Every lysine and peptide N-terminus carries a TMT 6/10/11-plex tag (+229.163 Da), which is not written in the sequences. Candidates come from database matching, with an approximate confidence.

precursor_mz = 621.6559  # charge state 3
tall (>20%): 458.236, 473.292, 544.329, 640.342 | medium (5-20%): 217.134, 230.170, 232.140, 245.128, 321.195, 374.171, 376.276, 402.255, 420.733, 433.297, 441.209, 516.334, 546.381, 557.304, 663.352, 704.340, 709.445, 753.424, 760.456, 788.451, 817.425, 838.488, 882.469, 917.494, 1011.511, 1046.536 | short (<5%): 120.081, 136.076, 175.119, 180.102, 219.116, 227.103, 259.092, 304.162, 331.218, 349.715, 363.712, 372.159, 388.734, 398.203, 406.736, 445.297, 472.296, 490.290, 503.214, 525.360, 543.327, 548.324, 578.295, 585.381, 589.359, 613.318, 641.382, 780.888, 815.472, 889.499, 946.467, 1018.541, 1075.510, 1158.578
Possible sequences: {"TAAAPFEEIM[Oxidation]VPEGR": "99%"}
Formula: C79[13C]4H132N19[15N]O26S
Bond coverage: 13 of 14
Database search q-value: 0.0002
Protein match: Crossveinless d (cv-d, Q9VF24)
Species: Drosophila melanogaster
Measured neutral mass: 1861.946 Da
Fragment assignments: 120.081 F immonium, 175.119 y1, 217.134 int. PF-CO, 227.103 int. PE, 230.170 tag ion, 232.140 y2, 245.128 int. PF, 259.092 int. EE, 331.218 b1, 374.171 int. PFE, 402.255 b2, 441.209 y4-NH3, 445.297 a3, 458.236 y4, 473.292 b3, 503.214 int. PFEE, 516.334 a4, 544.329 b4, 557.304 y5, 640.342 y6-CH4SO, 641.382 b5, 704.340 y6, 753.424 y7-CH4SO, 760.456 a6, 788.451 b6, 817.425 y7, 882.469 y8-CH4SO, 889.499 a7, 917.494 b7, 946.467 y8, 1011.511 y9-CH4SO, 1018.541 a8, 1046.536 b8, 1075.510 y9, 1158.578 y10-CH4SO

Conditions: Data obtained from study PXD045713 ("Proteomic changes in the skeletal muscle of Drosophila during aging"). Material from Drosophila melanogaster was analysed. Experimental condition: run type: fraction series; strain: w1118; material: thorax (skeletal muscle), male; mixed conditions: age 1 week and 8 weeks; fraction: 12. Proteolytic enzyme: trypsin. Acquired on Orbitrap Fusion with HCD.